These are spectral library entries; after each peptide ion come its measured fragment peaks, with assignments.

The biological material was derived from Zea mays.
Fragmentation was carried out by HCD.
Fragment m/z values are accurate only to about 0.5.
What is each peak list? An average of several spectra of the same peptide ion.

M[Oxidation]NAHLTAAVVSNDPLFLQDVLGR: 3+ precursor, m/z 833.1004
(120.1,0.337) [imm F]
(175.2,0.140) [y1]
(183.1,0.337)
(187.1,0.150)
(211.1,0.171)
(232.2,0.298) [y2]
(244.1,0.209) [b2-H2O]
(262.1,0.229) [b2]
(263.0,0.337)
(300.0,0.149)
(317.0,0.226)
(328.1,0.126)
(345.2,0.245) [y3]
(358.1,0.151)
(413.4,0.211)
(414.1,0.168)
(416.2,0.149)
(444.2,0.342) [y4]
(449.2,0.130)
(463.4,0.235) [b9 2+]
(470.2,0.136) [b4]
(471.2,0.125)
(519.2,0.283)
(520.1,0.141)
(559.3,0.227) [y5]
(579.4,0.442) [y10 2+]
(580.2,0.119)
(583.2,0.172) [b5]
(670.5,0.191)
(684.3,0.149) [b6]
(687.3,0.509) [y6]
(688.3,0.204) [y6 isotope]
(705.4,0.249)
(706.4,0.168)
(719.6,0.136) [b14 2+]
(755.3,0.205) [b7]
(800.5,0.657) [y7]
(801.5,0.281) [y7 isotope]
(818.5,0.276)
(819.4,0.216)
(826.4,0.671) [b8]
(827.3,0.292) [b8 isotope]
(925.4,0.876) [b9]
(926.4,0.462) [b9 isotope]
(927.3,0.131)
(947.5,0.736) [y8]
(948.5,0.428) [y8 isotope]
(988.6,0.160)
(989.5,0.193)
(1024.4,0.334) [b10]
(1025.5,0.226) [b10 isotope]
(1060.5,0.184) [y9]
(1066.5,0.166)
(1102.6,0.137)
(1103.5,0.181)
(1123.5,0.168)
(1157.6,1.000) [y10]
(1158.6,0.681) [y10 isotope]
(1159.5,0.224)
(1272.6,0.191) [y11]
(1273.6,0.136) [y11 isotope]
(1289.7,0.159)
(1340.6,0.130) [b13]
(1341.6,0.125) [b13 isotope]
Assignment confidence: high, 99%